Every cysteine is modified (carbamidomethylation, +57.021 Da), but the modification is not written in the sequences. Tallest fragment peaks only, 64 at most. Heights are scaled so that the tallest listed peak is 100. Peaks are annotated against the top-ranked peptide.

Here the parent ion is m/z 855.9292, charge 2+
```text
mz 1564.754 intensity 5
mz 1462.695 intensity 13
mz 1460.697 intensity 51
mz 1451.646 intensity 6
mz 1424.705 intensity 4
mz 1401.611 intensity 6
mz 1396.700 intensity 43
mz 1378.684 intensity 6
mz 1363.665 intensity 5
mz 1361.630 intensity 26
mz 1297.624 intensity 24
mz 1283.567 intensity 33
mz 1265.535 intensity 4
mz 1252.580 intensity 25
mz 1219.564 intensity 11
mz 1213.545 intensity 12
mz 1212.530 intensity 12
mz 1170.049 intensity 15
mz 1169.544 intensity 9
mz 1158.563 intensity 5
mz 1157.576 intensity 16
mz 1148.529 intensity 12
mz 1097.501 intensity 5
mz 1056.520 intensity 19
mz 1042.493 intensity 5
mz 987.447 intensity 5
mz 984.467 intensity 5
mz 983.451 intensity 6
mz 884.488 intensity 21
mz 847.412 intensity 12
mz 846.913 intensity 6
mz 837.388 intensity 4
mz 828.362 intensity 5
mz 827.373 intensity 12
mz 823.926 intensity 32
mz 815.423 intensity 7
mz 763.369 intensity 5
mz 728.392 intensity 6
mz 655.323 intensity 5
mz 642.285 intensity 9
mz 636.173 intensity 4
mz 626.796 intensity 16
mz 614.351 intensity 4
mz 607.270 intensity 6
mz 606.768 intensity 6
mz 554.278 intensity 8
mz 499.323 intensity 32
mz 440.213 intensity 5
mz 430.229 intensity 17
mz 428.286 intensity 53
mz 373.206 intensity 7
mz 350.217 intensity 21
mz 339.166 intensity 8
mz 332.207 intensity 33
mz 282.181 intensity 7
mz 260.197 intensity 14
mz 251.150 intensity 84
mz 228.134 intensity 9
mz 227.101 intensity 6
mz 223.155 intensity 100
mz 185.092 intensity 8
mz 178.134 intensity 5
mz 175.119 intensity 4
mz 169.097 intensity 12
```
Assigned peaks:
260.197: y(2)+ +LK
428.286: y(4)+ +PA
499.323: y(5)+ +A
614.351: y(6)+ +D
728.392: y(7)+ +N
884.488: y(9)+ +GV
1056.520: y(11)+ +GD
1157.576: y(12)+ +T
1361.630: y(14)+ +GM(ox)
1460.697: y(15)+ +V
251.150: b(2)+ +HI
350.217: b(3)+ +V
554.278: b(5)+ +GM(ox)
655.323: b(6)+ +T
827.373: b(8)+ +GD
983.451: b(10)+ +GV
1097.501: b(11)+ +N
1212.530: b(12)+ +D
606.768: b(12)++
1283.567: b(13)+ +A
642.285: b(13)++
1451.646: b(15)+ +PA
1564.754: b(16)+ +L
1396.700: y(15)-CH4SO+
332.207: b(3)-H2O+
763.369: b(8)-CH4SO+
1148.529: b(12)-CH4SO+
1219.564: b(13)-CH4SO+
223.155: a(2)+
823.926: precursor-CH4SO++
846.913: precursor-H2O++
847.412: precursor-NH3++
169.097: internal AP
282.181: internal PAL
607.270: b(12)++ 13C
What it could be:
- HIVGM(ox)TGDGVNDAPALK, probability 99%
Monoisotopic mass: 1709.8407 Da; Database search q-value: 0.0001

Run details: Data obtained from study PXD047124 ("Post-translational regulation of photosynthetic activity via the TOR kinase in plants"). The sample is from Nicotiana benthamiana. Sample details: material: leaf; treatment: biotin labelling; extract: streptavidin enrichment of biotinylated proteins. Digestion: trypsin. Fragmentation was carried out by HCD, with Q Exactive as the instrument.